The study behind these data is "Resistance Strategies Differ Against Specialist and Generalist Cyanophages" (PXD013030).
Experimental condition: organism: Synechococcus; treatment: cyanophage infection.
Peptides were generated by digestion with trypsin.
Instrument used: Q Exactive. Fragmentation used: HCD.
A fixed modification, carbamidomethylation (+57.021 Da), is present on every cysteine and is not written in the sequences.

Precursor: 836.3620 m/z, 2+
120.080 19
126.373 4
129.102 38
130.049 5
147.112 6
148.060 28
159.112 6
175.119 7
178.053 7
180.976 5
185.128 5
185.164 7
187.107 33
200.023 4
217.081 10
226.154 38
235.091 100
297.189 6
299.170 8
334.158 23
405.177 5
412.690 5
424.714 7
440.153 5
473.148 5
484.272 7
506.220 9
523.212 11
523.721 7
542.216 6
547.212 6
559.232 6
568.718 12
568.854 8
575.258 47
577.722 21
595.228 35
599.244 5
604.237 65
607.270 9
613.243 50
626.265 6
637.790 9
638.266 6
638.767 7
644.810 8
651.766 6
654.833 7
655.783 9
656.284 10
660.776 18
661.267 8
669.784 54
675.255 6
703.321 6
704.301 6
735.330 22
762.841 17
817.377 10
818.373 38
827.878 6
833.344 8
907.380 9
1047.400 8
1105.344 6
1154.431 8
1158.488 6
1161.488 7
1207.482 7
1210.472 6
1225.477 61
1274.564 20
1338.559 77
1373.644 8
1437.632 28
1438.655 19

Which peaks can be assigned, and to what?
y1-H2O: 130.049
y1: 148.060
int(VS-CO): 159.112
int(AL): 185.128
int(VS): 187.107
y2-H2O: 217.081
y2: 235.091
y3: 334.158
b3: 405.177
b4: 506.220
b10-H2O^2: 568.718
b10^2: 577.722
b11-H2O^2: 604.237
b5: 607.270
b11^2: 613.243
b12-H2O^2: 660.776
b12-NH3^2: 661.267
b12^2: 669.784
b6: 735.330
b14^2: 762.841
b8: 907.380
b10: 1154.431
b11: 1225.477
b12-CH4SO: 1274.564
b12: 1338.559
b13: 1437.632

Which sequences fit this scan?
KM[Oxidation]ETTQGDCSALVSE 99%

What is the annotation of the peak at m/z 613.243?
It is b11^2 at m/z 613.243: the first 11 residues (KMETTQGDCSA), charge 2+.

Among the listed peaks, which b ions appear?
b3, b4, b5, b6, b8, b10, b11, b12, b13 and b14.

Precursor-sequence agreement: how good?
The theoretical value, m/z 836.3637, yields a relative error of -2.0 ppm.